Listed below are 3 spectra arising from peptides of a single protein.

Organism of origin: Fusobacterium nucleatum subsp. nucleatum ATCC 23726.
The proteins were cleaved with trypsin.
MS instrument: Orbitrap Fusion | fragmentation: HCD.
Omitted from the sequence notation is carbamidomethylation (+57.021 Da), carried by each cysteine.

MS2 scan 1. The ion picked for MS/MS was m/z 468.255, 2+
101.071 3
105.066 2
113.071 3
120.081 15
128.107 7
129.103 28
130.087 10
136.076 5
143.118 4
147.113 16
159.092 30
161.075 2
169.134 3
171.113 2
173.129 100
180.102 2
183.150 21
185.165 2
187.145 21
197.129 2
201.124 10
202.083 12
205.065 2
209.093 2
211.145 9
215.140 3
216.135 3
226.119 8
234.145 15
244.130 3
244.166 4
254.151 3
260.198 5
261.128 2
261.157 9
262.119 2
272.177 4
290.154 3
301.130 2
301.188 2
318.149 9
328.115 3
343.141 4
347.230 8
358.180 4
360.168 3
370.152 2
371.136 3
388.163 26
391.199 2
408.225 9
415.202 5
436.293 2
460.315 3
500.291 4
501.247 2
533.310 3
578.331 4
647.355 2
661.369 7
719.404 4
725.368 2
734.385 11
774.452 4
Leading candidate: PLM[+15.9949]GIFNK - 99%
Fragment ions:
m/z 120.081: imm F
m/z 129.103: y1-H2O
m/z 130.087: y1-NH3
m/z 147.113: y1
m/z 183.150: a2
m/z 211.145: b2
m/z 244.130: y2-NH3
m/z 261.157: y2
m/z 318.149: internal LM[+15.9949]G
m/z 358.180: b3
m/z 391.199: y3-NH3
m/z 408.225: y3
m/z 415.202: b4
m/z 578.331: y5
m/z 661.369: y6-CH4SO
m/z 725.368: y6
m/z 774.452: y7-CH4SO

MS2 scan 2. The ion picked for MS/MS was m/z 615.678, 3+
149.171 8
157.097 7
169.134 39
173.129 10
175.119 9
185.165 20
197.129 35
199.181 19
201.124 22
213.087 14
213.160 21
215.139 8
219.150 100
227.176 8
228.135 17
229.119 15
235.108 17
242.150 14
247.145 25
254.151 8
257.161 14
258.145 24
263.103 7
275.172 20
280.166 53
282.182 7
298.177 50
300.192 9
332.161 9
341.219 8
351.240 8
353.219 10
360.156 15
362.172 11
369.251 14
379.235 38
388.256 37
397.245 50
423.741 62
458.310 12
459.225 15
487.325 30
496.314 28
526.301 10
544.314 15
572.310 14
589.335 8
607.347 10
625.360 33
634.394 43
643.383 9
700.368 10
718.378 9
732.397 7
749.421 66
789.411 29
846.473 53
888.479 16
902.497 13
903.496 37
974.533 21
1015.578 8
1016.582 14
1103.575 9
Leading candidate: FVPVTVVEAGPN[+0.9840]FVLQK - 99%
Fragment ions:
m/z 169.134: internal VP-CO
m/z 173.129: internal VT-CO
m/z 185.165: internal VL-CO
m/z 197.129: internal VP
m/z 201.124: internal VT
m/z 213.087: internal PN[+0.9840]
m/z 213.160: internal VL
m/z 219.150: a2
m/z 229.119: internal VE
m/z 235.108: internal N[+0.9840]F-CO
m/z 242.150: internal LQ
m/z 247.145: b2
m/z 257.161: y2-H2O
m/z 258.145: y2-NH3
m/z 263.103: internal N[+0.9840]F
m/z 275.172: y2
m/z 280.166: internal PVT-H2O
m/z 282.182: internal VTV-H2O
m/z 298.177: internal PVT
m/z 300.192: internal VTV
m/z 341.219: internal VLQ
m/z 360.156: internal PN[+0.9840]F
m/z 362.172: internal N[+0.9840]FV
m/z 388.256: y3
m/z 397.245: internal VPVT
m/z 423.741: y7^2
m/z 459.225: internal PN[+0.9840]FV
m/z 487.325: y4
m/z 496.314: internal PVTVV
m/z 526.301: b5-H2O
m/z 544.314: b5
m/z 572.310: internal PN[+0.9840]FVL
m/z 625.360: internal PVTVVE
m/z 634.394: y5
m/z 643.383: b6
m/z 700.368: internal PN[+0.9840]FVLQ
m/z 732.397: y6-NH3
m/z 749.421: y6
m/z 846.473: y7
m/z 903.496: y8
m/z 974.533: y9
m/z 1103.575: y10

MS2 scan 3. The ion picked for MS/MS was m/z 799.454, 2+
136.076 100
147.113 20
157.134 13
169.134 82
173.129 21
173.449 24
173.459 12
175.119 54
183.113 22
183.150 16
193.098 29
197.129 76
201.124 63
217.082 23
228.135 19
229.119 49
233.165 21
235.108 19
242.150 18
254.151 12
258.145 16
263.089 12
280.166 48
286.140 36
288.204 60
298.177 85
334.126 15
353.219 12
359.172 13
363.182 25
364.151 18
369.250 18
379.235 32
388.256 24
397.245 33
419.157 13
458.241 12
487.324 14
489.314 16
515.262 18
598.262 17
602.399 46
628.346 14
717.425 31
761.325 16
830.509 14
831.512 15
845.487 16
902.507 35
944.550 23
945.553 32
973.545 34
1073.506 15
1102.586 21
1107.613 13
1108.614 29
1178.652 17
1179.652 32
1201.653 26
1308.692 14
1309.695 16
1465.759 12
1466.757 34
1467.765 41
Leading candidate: PVTVVEAGPNFVLQK - 99%
Fragment ions:
m/z 147.113: y1
m/z 169.134: a2
m/z 197.129: b2
m/z 258.145: y2-NH3
m/z 280.166: b3-H2O
m/z 298.177: b3
m/z 359.172: internal PNF
m/z 369.250: a4
m/z 379.235: b4-H2O
m/z 388.256: y3
m/z 397.245: b4
m/z 458.241: internal PNFV
m/z 487.324: y4
m/z 845.487: y7
m/z 902.507: y8
m/z 973.545: y9
m/z 1102.586: y10
m/z 1201.653: y11

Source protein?
Large ribosomal subunit protein uL3 (rplC, Q8RIF5).

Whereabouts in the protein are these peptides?
FVPVTVVEAGPNFVLQK (20-36), PVTVVEAGPNFVLQK (22-36), PLMGIFNK (62-69).

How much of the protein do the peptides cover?
Covered residues: 25/211 (12%).